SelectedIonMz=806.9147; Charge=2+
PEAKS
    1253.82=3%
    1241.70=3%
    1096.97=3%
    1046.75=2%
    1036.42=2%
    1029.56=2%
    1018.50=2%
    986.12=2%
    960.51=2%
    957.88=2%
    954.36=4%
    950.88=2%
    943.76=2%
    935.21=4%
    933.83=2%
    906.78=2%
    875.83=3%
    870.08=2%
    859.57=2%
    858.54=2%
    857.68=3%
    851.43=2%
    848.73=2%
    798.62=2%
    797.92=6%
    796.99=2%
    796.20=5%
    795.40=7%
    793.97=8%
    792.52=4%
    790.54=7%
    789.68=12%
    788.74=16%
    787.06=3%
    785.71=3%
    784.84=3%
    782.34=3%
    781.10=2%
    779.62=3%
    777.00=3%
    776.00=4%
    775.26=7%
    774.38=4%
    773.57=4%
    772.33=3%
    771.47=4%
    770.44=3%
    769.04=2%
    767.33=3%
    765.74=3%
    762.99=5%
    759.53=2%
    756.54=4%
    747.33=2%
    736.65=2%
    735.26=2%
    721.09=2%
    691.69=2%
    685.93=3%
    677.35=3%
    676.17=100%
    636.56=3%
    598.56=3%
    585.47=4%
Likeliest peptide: FDPPEGITLEAAPQK [90%]
Mods: none
Formula: C73H113N17O24
Precursor error: +0.3 ppm
Explained intensity: 34%
Cleavages seen: 3 of 14
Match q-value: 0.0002
Precursor neutral mass: 1611.815 Da
Peak identities: 676.17 = y_13²⁺; 1241.70 = b_12; 1253.82 = y_12

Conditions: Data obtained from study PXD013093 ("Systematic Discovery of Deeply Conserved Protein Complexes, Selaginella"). The sample was taken from Selaginella moellendorffii. Experimental condition: run type: fraction series; material: green tissue; extract: native protein extract, size exclusion chromatography; fraction: SEC fraction 03. Protease for the digest: trypsin. The mass spectrometer was Orbitrap Fusion Lumos. Fragment m/z values are accurate only to about 0.5.